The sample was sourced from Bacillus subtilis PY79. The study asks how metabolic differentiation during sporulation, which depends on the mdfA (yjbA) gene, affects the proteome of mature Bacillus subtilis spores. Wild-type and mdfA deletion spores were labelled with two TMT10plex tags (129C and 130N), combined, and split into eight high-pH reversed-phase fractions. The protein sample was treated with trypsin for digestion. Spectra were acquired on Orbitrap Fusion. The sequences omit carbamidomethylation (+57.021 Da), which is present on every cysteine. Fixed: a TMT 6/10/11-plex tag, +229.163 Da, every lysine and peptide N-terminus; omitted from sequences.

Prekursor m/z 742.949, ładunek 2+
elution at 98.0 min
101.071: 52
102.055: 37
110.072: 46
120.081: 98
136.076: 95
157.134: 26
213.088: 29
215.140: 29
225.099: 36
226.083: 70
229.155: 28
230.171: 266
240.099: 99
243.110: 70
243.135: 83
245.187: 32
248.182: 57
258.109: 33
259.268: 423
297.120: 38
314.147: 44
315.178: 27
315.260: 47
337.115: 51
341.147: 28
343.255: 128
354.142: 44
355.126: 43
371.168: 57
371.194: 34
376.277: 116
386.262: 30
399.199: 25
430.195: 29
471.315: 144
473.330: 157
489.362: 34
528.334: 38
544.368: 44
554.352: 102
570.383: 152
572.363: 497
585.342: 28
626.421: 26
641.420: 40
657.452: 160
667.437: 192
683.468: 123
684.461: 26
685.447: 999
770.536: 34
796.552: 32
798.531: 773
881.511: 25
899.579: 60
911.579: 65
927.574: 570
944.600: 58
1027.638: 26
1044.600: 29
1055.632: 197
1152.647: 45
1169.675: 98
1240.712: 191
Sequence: IQTILEQNAIL
Probability correct: 0.99
Modifications: only the fixed ones
Chemical formula: C64[13C]4H118N15[15N]O20
Monoisotopic mass: 1483.8813 Da
Explained intensity: 70%
Bond coverage: 9 of 10
Organism: Bacillus subtilis
Order not fixed by the main ion series: none
Peak annotations: 101.07 Imm-Q, 102.06 Imm-E, 215.14 int(TI), 230.17 cleaved tag, 240.10 int(EQ-H2O), 243.11 int(QN), 243.14 int(LE), 245.19 y2, 258.11 int(EQ), 314.15 int(QNA), 315.26 a1, 343.26 b1, 371.19 int(LEQ), 471.32 b2, 544.37 a3, 554.35 b3-H2O, 572.36 b3, 657.45 a4, 667.44 b4-H2O, 685.45 b4, 770.54 a5, 798.53 b5, 899.58 a6, 927.57 b6, 1027.64 a7, 1055.63 b7, 1152.65 b8-NH3, 1169.68 b8, 1240.71 b9